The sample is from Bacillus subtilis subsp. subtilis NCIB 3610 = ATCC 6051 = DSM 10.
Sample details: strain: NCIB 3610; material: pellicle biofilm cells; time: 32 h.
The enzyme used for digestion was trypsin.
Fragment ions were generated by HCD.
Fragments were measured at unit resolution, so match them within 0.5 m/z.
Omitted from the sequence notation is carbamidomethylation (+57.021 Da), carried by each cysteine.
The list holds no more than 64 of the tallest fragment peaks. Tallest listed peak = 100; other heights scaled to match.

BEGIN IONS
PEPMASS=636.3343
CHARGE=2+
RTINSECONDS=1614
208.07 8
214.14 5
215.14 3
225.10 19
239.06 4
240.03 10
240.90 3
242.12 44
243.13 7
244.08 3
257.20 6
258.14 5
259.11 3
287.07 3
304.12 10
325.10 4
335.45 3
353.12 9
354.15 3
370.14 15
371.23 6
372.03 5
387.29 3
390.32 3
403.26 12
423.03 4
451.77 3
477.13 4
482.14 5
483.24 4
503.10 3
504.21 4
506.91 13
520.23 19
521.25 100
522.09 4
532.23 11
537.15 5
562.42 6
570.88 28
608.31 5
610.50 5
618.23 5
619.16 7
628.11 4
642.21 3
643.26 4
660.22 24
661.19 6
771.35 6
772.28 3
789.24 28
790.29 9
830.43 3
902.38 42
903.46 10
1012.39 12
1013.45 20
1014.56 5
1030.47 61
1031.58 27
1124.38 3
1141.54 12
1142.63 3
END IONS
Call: IQQLEQEVER (99%)
Elemental formula: C53H90N16O20; Calculated monoisotopic mass: 1270.6517 Da; Share of listed intensity explained: 63%; Backbone bonds with an ion: 7 of 9; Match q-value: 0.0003; Protein: DNA polymerase III subunit tau (dnaX, P09122); Taxon: Bacillus subtilis; Measured neutral mass: 1270.654 Da; Order taken from the database: I1-Q2, E9-R10
Annotation: a2 214.14, b2-NH3 225.10, b2 242.12, y2-NH3 287.07, y2 304.12, b3-NH3 353.12, b3-NH3 isotope 354.15, b3 370.14, y3 403.26, y7(2+) 451.77, b4 483.24, y8-H2O(2+) 506.91, y4 532.23, y9-H2O(2+) 570.88, y5-H2O 642.21, y5-NH3 643.26, y5 660.22, y5 isotope 661.19, y6-H2O 771.35, y6 789.24, y6 isotope 790.29, y7 902.38, y7 isotope 903.46, y8-H2O 1012.39, y8-NH3 1013.45, y8-NH3 isotope 1014.56, y8 1030.47, y8 isotope 1031.58, y9-NH3 1141.54, y9-NH3 isotope 1142.63